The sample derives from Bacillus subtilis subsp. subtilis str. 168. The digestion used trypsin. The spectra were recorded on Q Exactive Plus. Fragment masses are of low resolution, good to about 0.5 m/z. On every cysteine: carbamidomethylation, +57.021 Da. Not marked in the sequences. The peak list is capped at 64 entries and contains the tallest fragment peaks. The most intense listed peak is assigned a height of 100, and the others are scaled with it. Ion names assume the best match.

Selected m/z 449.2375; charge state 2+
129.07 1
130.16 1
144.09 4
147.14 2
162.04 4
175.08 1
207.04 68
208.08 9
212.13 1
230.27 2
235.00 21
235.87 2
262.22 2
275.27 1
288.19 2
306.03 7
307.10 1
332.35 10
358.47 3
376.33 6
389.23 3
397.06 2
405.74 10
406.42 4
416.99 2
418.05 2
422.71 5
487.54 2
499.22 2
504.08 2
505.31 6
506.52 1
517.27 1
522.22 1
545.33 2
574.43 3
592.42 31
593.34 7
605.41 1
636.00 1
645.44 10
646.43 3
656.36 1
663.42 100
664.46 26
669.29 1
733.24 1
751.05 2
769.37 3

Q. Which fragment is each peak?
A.
147.14 y1
207.04 a2
235.00 b2
306.03 b3
332.35 y6²⁺
376.33 y3
405.74 y7²⁺
505.31 y4
574.43 y5-H2O
592.42 y5
593.34 y5+i
645.44 y6-H2O
663.42 y6
664.46 y6+i

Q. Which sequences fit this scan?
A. {"SFASETKK": "99%"}

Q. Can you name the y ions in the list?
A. y1, y3, y4, y5, y6 and y7.

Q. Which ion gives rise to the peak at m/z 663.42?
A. m/z 663.42 = y6; the last 6 residues (ASETKK), charge 1+.

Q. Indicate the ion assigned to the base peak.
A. The ion observed at m/z 663.42 is y6. It represents the last 6 residues (ASETKK), charge 1+.

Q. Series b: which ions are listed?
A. b2 and b3.